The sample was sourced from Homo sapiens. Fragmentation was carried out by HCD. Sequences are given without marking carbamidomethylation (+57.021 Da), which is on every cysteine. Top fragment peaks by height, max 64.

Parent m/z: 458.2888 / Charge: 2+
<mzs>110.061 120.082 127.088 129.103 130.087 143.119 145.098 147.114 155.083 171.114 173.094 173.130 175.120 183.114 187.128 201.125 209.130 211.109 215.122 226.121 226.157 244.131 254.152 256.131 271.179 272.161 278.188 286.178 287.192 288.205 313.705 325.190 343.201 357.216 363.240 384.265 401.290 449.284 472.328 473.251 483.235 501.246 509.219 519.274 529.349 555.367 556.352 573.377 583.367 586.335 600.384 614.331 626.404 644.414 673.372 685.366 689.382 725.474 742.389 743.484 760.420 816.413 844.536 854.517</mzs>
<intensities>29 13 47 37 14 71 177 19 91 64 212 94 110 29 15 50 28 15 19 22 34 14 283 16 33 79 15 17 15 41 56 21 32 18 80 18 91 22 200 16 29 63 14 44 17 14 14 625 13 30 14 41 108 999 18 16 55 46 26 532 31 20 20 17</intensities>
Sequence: ATVATALLR (confidence 0.99)
Theoretical neutral mass: 914.5549 Da
Mass error: +8.9 ppm
Matched intensity: 85%
Bond coverage: 8 of 8
Stretches of unproven order: none
Ions assigned: 143.119 is VA-CO internal, 145.098 is a2, 155.083 is b2-H2O, 171.114 is VA internal, 173.094 is b2, 173.130 is TV-CO internal, 175.120 is y1, 183.114 is TV-H2O internal, 201.125 is TV internal, 226.121 is ATA-H2O internal, 244.131 is ATA internal, 254.152 is b3-H2O, 271.179 is y2-NH3, 272.161 is b3, 278.188 is y5-H2O^2+, 286.178 is TAL internal, 287.192 is y5^2+, 288.205 is y2, 313.705 is y6-H2O^2+, 325.190 is b4-H2O, 343.201 is b4, 357.216 is ATAL internal, 363.240 is y7-H2O^2+, 384.265 is y3-NH3, 401.290 is y3, 449.284 is prec-H2O^2+, 472.328 is y4, 555.367 is y5-H2O, 556.352 is y5-NH3, 573.377 is y5, 626.404 is y6-H2O, 644.414 is y6, 725.474 is y7-H2O, 743.484 is y7, 844.536 is y8